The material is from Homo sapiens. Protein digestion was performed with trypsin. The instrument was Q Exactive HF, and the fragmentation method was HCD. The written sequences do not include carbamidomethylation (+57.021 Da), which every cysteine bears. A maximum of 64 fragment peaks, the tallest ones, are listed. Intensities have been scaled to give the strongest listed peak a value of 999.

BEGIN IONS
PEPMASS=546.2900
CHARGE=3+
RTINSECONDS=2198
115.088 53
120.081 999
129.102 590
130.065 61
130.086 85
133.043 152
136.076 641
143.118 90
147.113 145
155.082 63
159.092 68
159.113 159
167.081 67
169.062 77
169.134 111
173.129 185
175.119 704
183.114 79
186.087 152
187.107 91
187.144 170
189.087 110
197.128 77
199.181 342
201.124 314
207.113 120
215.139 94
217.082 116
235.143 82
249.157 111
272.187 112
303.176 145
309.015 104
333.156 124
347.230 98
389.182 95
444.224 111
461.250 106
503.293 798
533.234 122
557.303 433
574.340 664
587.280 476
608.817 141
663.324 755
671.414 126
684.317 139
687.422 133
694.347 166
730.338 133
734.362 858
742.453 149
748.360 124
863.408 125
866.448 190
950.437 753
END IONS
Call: KFANILSEACSLQR
Estimated confidence: 99%
Mods: only the fixed ones | Molecular formula: C70H117N21O22S | Monoisotopic mass: 1635.8403 Da | Precursor mass error: +4.8 ppm | Matched intensity: 59% | Bond coverage: 9 of 13 | Source protein: Acyl-coenzyme A synthetase ACSM3, mitochondrial (ACSM3, Q53FZ2) | Residues: 106-119 | Species: Homo sapiens | Precursor neutral mass: 1635.848 Da
Interpreted peaks: 120.081 F immonium | 734.362 y6 | 503.293 y4 | 663.324 y5 | 950.437 y8 | 175.119 y1 | 574.340 b5 | 557.303 b5-NH3 | 201.124 LS internal | 173.129 LS-CO internal | 133.043 C(cam) immonium | 186.087 AN internal | 303.176 y2 | 687.422 b6 | 863.408 y7 | 333.156 FAN internal | 217.082 SE internal | 444.224 b4-NH3 | 189.087 SE-CO internal | 461.250 b4 | 183.114 LS-H2O internal